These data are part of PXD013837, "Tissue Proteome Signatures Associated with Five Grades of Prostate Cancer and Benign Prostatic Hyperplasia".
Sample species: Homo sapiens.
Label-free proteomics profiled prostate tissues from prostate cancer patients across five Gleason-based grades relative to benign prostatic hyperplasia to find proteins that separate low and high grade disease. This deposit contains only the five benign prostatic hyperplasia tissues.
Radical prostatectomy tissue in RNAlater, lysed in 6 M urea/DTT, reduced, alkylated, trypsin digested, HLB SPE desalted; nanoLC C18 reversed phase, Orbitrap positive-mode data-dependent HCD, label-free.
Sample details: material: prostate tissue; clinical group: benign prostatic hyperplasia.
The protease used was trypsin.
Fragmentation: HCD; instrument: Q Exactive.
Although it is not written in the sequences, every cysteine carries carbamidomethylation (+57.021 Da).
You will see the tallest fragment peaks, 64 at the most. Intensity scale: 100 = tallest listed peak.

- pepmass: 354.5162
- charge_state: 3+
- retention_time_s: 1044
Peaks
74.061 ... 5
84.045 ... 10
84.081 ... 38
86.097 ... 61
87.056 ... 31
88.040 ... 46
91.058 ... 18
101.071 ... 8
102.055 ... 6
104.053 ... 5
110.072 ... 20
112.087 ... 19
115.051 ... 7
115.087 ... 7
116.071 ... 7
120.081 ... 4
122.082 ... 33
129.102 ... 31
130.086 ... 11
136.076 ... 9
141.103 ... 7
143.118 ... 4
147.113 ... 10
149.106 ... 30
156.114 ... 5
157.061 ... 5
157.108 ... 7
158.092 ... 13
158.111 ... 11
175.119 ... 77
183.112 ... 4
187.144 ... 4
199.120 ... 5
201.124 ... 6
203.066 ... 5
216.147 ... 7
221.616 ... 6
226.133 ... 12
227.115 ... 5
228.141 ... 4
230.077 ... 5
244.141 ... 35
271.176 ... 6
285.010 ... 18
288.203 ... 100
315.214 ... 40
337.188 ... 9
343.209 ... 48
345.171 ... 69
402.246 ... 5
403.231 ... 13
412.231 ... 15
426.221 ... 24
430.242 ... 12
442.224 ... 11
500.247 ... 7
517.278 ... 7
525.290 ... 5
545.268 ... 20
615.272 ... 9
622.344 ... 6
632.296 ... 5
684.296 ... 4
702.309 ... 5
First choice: RSVSDNDIR
ID confidence: secure
Lower-ranked matches: n/a
Calculated monoisotopic mass: 1060.5261 Da | Mass error: +0.6 ppm | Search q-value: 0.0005 | From protein: Transitional endoplasmic reticulum ATPase (VCP, P55072) | Species: Homo sapiens | Stretches of unproven order: R1-S2
Peak identities: {"y1": 175.119, "y2": 288.203, "y3": 403.231, "y4": 517.278, "y5": 632.296, "b2": 244.141, "b3": 343.209, "b4": 430.242, "b5": 545.268, "y1-H2O": 157.108, "y1-NH3": 158.092, "y2-NH3": 271.176, "y4-NH3": 500.247, "y5-NH3": 615.272, "y6-NH3": 702.309, "b2-H2O": 226.133, "b2-NH3": 227.115, "b4-H2O": 412.231, "a2": 216.147, "a3": 315.214, "a4": 402.246, "int. SD": 203.066, "int. DN": 230.077, "L/I immonium": 86.097, "N immonium": 87.056, "D immonium": 88.040, "R-NH3 immonium": 112.087}